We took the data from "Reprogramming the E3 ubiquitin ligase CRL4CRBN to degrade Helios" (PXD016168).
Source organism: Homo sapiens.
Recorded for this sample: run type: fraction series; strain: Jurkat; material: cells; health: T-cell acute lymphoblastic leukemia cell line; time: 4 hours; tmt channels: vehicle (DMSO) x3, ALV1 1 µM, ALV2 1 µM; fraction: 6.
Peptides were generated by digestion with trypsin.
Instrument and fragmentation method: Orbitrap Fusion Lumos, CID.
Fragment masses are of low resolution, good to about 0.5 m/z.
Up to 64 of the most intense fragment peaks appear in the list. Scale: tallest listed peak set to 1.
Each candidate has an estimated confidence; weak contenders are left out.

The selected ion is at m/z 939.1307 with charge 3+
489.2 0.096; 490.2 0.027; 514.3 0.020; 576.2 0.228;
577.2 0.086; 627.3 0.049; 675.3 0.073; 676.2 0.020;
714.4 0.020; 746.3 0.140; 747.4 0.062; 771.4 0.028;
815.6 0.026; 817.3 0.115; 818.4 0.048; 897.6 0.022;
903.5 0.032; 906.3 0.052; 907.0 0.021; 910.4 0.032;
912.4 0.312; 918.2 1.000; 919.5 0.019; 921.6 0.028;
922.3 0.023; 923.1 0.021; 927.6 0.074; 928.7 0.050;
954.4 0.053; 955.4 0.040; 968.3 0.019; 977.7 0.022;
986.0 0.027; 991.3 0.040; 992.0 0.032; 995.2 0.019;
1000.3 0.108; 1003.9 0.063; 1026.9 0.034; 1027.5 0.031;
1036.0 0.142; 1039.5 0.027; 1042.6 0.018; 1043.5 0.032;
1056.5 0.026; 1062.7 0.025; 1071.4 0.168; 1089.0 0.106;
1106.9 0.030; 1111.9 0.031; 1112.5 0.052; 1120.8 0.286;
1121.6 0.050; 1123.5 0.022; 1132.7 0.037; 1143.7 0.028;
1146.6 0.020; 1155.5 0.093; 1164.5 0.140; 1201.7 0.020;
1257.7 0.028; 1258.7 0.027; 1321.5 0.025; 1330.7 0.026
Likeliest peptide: (tmt)-GQVLSTINTNQM(ox)NNTHAAVSPC(cam)GR 99%
Monoisotopic mass: 2814.3704 Da
Error: -0.0 ppm
Share of listed intensity explained: 45%
Bond coverage: 12 of 23
Measured neutral mass: 2814.370 Da
Peak identities: y4 489.2 | y4 isotope 490.2 | b3 514.3 | y5 576.2 | y5 isotope 577.2 | b4 627.3 | y6 675.3 | y6 isotope 676.2 | b5 714.4 | y7 746.3 | y7 isotope 747.4 | y8 817.3 | y8 isotope 818.4 | y9 954.4 | y9 isotope 955.4 | b16^2+ 1000.3 | b17^2+ 1036.0 | b8 1042.6 | b18^2+ 1071.4 | b19^2+ 1120.8 | b9 1143.7 | b20-17^2+ or b20-18^2+ 1155.5 | b20^2+ 1164.5 | b10 1257.7 | b10 isotope 1258.7